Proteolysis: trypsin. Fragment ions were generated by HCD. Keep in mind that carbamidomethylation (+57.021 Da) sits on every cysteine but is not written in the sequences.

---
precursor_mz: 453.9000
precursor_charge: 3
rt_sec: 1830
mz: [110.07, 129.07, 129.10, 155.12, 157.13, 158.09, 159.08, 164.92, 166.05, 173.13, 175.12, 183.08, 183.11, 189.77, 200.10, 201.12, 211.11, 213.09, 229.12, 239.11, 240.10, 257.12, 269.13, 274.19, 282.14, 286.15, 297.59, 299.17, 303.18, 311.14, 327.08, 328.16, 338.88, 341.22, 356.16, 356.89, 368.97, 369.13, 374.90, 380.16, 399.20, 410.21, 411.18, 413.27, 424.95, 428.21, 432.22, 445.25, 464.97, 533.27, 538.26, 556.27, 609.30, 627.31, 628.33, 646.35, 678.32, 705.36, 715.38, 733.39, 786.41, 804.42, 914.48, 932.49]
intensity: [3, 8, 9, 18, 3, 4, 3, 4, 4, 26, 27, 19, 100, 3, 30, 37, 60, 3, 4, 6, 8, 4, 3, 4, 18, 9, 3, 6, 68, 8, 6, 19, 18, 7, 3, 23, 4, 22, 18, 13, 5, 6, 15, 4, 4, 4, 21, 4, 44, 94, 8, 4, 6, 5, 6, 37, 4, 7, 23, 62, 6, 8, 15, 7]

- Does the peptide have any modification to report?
  Yes, namely acetylation on the N-terminus.

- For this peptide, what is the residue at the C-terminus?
  That is arginine (R).

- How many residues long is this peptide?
  12 residues.

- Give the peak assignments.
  [(175.12, "y1"), (303.18, "y2"), (432.22, "y3"), (533.27, "y4"), (646.35, "y5"), (733.39, "y6"), (804.42, "y7"), (932.49, "y8"), (229.12, "b2"), (428.21, "b4"), (556.27, "b5"), (627.31, "b6"), (158.09, "y1-NH3"), (286.15, "y2-NH3"), (715.38, "y6-H2O"), (786.41, "y7-H2O"), (914.48, "y8-H2O"), (211.11, "b2-H2O"), (282.14, "b3-H2O"), (410.21, "b4-H2O"), (538.26, "b5-H2O"), (609.30, "b6-H2O"), (201.12, "a2"), (159.08, "internal-AS"), (200.10, "internal-AQ"), (257.12, "internal-QQ"), (299.17, "internal-VAQ"), (328.16, "internal-AQQ"), (399.20, "internal-AQQA")]

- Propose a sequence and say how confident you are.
  [Acetyl]-SVAQQASLTEQR
Est. probability: 0.99

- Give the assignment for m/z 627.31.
  Ion: b6. m/z: 627.31. Corresponds to the first 6 residues (SVAQQA), charge 1+.

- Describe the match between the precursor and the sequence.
  That is an error of -0.6 ppm, since the calculated m/z is 453.9003.

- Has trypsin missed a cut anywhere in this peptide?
  No site was missed.